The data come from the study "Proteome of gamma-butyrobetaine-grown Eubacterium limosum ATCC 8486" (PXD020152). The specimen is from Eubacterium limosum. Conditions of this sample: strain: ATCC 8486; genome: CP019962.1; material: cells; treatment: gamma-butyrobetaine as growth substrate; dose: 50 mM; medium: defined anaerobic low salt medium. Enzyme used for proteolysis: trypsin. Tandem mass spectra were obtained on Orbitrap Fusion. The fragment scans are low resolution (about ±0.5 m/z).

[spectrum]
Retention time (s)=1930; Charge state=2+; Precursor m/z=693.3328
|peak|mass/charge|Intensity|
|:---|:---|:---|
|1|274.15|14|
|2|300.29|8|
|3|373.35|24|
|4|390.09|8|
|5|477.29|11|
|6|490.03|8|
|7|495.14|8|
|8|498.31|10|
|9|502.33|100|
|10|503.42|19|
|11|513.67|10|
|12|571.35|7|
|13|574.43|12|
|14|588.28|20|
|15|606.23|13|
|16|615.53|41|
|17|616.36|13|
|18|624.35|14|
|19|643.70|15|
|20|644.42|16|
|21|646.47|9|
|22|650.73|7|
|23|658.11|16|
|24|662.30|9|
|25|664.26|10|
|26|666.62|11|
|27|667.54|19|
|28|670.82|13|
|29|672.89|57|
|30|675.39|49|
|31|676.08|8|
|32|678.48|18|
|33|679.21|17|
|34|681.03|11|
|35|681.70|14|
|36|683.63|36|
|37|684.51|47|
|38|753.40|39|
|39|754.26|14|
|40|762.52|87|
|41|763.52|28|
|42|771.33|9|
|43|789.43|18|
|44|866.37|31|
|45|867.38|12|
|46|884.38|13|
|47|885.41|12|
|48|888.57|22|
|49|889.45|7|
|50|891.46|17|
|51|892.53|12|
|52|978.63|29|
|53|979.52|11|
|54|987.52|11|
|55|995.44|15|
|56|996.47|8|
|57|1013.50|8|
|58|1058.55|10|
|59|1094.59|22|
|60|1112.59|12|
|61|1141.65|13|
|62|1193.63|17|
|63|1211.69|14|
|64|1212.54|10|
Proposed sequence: EDYSEFIEVVR
Confidence in the match: near certain
PTMs: none; Formula: C62H92N14O22; Monoisotopic mass: 1384.6511 Da; Precursor mass error: -0.0 ppm; Taxon: Eubacterium limosum; Precursor neutral mass: 1384.651 Da; Residues the ladder does not order: E1-D2
What each peak is:
y4	502.33
y6	762.52
precursor-H2O²⁺	684.51
y5	615.53
b6-H2O	753.40
b7-H2O	866.37
y8	978.63
y6 13C	763.52
y3	373.35
b9-H2O	1094.59
y4 13C	503.42
b10-H2O	1193.63
y7	891.46
b8-H2O	995.44
b10	1211.69
b6-H2O 13C	754.26
y2	274.15
b5	624.35
b7	884.38
y5 13C	616.36
y9	1141.65
b5-H2O	606.23
b7-H2O 13C	867.38
y7 13C	892.53
b9	1112.59
y8 13C	979.52
b4-H2O	477.29
b10 13C	1212.54
b6	771.33
b4	495.14
b8	1013.50
y8²⁺	490.03
y9²⁺	571.35